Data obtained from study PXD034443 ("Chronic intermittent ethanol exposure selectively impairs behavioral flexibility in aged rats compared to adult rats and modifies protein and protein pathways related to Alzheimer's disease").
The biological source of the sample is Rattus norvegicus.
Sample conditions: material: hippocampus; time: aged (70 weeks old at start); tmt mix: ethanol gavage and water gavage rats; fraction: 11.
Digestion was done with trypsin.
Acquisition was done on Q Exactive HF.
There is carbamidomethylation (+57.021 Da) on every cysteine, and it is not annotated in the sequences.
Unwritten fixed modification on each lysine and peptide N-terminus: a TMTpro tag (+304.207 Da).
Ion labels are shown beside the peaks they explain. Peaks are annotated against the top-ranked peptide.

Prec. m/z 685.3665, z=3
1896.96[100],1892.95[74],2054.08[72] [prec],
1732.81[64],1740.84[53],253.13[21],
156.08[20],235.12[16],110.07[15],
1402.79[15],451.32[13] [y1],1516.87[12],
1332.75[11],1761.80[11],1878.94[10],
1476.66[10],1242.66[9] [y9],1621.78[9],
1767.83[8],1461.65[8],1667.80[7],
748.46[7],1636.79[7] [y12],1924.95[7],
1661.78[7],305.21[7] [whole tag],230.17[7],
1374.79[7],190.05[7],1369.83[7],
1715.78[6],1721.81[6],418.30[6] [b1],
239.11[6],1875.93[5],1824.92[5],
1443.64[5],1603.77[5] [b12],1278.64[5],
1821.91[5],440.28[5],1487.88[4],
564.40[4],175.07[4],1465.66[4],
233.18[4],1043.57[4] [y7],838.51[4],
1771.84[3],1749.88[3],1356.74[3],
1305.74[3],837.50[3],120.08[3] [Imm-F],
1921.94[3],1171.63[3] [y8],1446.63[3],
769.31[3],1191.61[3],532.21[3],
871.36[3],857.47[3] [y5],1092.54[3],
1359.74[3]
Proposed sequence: LSCFAQSVSPAEK with a sodium ion in place of a proton (+21.982 Da); the site is not settled - 40%